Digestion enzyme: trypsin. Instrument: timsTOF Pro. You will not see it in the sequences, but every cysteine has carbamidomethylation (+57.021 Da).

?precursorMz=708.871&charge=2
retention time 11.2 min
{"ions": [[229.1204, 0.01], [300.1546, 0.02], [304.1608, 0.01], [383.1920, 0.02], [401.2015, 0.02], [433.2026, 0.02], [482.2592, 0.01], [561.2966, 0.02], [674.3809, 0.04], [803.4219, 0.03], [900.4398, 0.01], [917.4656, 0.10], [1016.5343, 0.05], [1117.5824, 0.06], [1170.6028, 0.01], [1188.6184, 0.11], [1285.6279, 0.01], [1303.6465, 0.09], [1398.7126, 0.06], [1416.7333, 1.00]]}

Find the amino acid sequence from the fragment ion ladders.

The precursor at m/z 708.871 with charge 2+ has a neutral mass of 1415.727 Da.

y series, C-terminal residue first, counted from water plus a proton (19.018):
y2 304.1608: +285.1430 = perhaps E + R, or V + W (order unknown)
y3 433.2026: +129.0418 = E
y4 561.2966: +128.0940 = K
y5 674.3809: +113.0843 = L/I
y6 803.4219: +129.0410 = E
y7 917.4656: +114.0437 = N
y8 1016.5343: +99.0687 = V
y9 1117.5824: +101.0481 = T
y10 1188.6184: +71.0360 = A
y11 1303.6465: +115.0281 = D
Going from the last y ion to the whole peptide (MH+): 113.09 = L/I

b series, reading in from the N-terminus, initial value a proton (1.007):
b2 229.1204: +228.1131 = perhaps D + L/I, or E + V, or M + P (order unknown)
b3 300.1546: +71.0342 = A
b4 401.2015: +101.0469 = T

Partial sequence: LDATVNELKE<gap 285.1430>. Any L could be I.

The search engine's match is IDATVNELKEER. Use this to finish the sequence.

ER weighs 285.144, for the gap of 285.1430.
Calculated mass 1415.726 Da; observed 1415.727 Da.

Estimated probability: 99%
Fragment ions:
  229.1204 b_2+
  300.1546 b_3+
  304.1608 y_2+
  383.1920 b_4-H2O+
  401.2015 b_4+
  433.2026 y_3+
  482.2592 b_5-H2O+
  561.2966 y_4+
  674.3809 y_5+
  803.4219 y_6+
  900.4398 y_7-NH3+
  917.4656 y_7+
  1016.5343 y_8+
  1117.5824 y_9+
  1170.6028 y_10-H2O+
  1188.6184 y_10+
  1285.6279 y_11-H2O+
  1303.6465 y_11+
  1416.7333 precursor+